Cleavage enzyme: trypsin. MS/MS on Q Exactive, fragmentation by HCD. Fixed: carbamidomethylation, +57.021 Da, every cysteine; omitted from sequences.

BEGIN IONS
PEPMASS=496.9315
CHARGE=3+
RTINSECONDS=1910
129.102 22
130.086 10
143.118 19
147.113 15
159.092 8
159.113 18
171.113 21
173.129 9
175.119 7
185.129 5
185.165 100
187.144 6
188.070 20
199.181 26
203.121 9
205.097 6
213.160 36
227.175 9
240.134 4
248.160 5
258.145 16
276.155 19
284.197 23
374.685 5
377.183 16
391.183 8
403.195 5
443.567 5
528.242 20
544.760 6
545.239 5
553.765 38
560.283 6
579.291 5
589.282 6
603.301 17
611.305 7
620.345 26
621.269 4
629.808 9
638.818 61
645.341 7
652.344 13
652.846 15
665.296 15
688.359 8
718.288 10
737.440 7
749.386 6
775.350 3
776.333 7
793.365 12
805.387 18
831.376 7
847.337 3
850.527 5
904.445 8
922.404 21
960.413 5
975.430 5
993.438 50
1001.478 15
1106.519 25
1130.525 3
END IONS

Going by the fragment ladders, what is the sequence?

For precursor m/z 496.9315 and charge 3+: neutral mass 1487.773 Da.

y series, read from the C-terminus, starting from water plus a proton (19.018):
y1 147.113: +128.095 = K
y2 276.155: +129.042 = E
y3 391.183: +115.028 = D
y4 528.242: +137.059 = H
y5 665.296: +137.054 = H
y6 793.365: +128.069 = Q
y7 922.404: +129.039 = E
y8 993.438: +71.034 = A
y9 1106.519: +113.081 = L/I
Beyond the last y ion, up to the whole peptide (MH+): 382.26 = an unresolved gap

b series, N-terminal residue first, counted from a proton (1.007):
b2 213.160: +212.153 = possibly L/I + V (order not shown)
b3 284.197: +71.037 = A

Joining the ladders at b 284.197 and y 1106.519: 99.07 = V

Reading, N- to C-terminus: [212.153 Da]AVLAEQHHDEK (unresolved stretches are given as masses). L stands for leucine or isoleucine, which have the same mass.

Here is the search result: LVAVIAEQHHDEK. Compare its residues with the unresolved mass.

212.153: LV, 212.152 by calculation
Total: 1487.773 Da calculated, 1487.773 Da from the precursor.

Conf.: almost certain, 99%
Ions assigned: y(1)+ = 147.11 | y(2)+ = 276.16 | y(3)+ = 391.18 | y(4)+ = 528.24 | y(5)+ = 665.30 | y(6)+ = 793.37 | y(7)+ = 922.40 | y(8)+ = 993.44 | y(9)+ = 1106.52 | y(9)++ = 553.77 | y(10)++ = 603.30 | y(11)++ = 638.82 | y(12)++ = 688.36 | b(2)+ = 213.16 | b(3)+ = 284.20 | y(1)-H2O+ = 129.10 | y(1)-NH3+ = 130.09 | y(2)-H2O+ = 258.15 | y(6)-H2O+ = 775.35 | y(6)-NH3+ = 776.33 | y(8)-H2O+ = 975.43 | y(9)-H2O++ = 544.76 | y(11)-H2O++ = 629.81 | a(2)+ = 185.17 | internal VA-CO = 143.12 | internal VA = 171.11 | internal IA = 185.13